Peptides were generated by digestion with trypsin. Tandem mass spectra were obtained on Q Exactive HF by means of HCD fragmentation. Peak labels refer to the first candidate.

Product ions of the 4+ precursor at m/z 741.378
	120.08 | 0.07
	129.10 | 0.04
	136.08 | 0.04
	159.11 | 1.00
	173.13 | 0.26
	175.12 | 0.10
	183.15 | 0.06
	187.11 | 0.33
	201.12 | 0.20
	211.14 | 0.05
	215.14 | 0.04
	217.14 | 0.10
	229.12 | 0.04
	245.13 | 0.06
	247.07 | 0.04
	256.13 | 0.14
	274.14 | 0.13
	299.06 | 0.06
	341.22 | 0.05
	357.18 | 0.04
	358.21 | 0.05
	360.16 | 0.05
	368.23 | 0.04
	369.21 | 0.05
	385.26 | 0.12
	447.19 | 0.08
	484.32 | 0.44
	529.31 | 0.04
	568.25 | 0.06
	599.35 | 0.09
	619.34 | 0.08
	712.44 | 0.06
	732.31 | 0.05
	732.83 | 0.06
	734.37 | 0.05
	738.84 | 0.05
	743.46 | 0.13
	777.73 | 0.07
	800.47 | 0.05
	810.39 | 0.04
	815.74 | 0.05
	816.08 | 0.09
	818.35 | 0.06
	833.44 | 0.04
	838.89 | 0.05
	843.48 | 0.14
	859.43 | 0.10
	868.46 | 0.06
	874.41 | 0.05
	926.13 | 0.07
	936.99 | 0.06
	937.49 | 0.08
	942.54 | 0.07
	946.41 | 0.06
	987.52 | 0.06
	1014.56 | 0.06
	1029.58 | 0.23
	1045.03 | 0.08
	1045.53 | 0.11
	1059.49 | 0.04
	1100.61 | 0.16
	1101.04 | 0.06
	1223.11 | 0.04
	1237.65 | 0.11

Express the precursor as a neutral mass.
2961.483 Da [(m/z − 1.00728) × 4].

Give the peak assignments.
a2 (159.11); int. SL-CO (173.13); y1 (175.12); int. PI-CO (183.15); b2 (187.11); int. SL (201.12); int. PI (211.14); int. LM-CO (217.14); int. DL (229.12); int. LM (245.13); int. MD (247.07); b3-H2O (256.13); b3 (274.14); int. DLQ (357.18); int. LMD (360.16); y3-NH3 (368.23); b4-H2O (369.21); y3 (385.26); int. SLMD (447.19); y4 (484.32); y5 (599.35); y11++ (619.34); y6 (712.44); y22+++ (815.74); y22+++ isotope (816.08); y7 (843.48); y23+++ (859.43); y16++ (868.46); y25+++ (926.13); y17++ (936.99); y17++ isotope (937.49); y8 (942.54); y18++ (987.52); y9 (1029.58); y19++ (1045.03); y19++ isotope (1045.53); y10 (1100.61); y22++ (1223.11); y11 (1237.65)

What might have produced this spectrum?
{"SVSLMDLQDTHAAQVEHASVMLDVPIR": "99%"}

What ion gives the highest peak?
That's a2 at m/z 159.11, in other words the first 2 residues (SV), charge 1+, minus CO.

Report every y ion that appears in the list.
y1, y3, y4, y5, y6, y7, y8, y9, y10, y11, y16, y17, y18, y19, y22, y23 and y25.

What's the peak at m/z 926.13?
Assignment for m/z 926.13: y25+++, i.e. the last 25 residues (SLMDLQDTHAAQVEHASVMLDVPIR), charge 3+.

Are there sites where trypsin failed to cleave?
Missed sites: 0.